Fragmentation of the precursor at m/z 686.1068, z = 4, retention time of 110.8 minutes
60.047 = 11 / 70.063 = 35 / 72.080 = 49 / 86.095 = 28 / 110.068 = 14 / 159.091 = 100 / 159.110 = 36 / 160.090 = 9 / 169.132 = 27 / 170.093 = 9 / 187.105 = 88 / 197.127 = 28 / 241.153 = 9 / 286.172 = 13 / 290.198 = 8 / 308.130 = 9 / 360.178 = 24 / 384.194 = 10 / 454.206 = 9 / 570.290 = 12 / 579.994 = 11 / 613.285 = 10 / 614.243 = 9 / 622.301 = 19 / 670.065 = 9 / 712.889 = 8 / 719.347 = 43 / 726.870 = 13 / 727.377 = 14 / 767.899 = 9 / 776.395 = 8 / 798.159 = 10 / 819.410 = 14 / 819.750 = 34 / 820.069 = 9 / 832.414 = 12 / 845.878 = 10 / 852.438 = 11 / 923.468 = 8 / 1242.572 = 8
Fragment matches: 622.30 is y5, 719.35 is y6 +P, 360.18 is y6^2+, 819.41 is y20^3+, 852.44 is y21^3+ +V, 187.11 is b2 +SV, 286.17 is b3 +V, 159.11 is a2, 169.13 is internal VP-CO, 197.13 is internal VP, 70.06 is imm. P, 72.08 is imm. V, 86.10 is imm. L/I, 159.09 is imm. W, 819.75 is y20^3+ isotope
Match: SVVPVLYDWLSNHNLVWPSLSC[Carbamidomethyl]R
Chance of being right: 60%

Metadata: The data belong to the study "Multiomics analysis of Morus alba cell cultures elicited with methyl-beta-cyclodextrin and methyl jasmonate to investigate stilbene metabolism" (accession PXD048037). The sample is from Morus alba. Recorded for this sample: material: suspension culture cells; extract: total protein, phenol extraction, tryptic digest; treatment: control (unelicited); time: 72 h. Protein cleavage by trypsin. Mass spectrometer: 6550 iFunnel Q-TOF LC/MS. Fragmentation method: CID.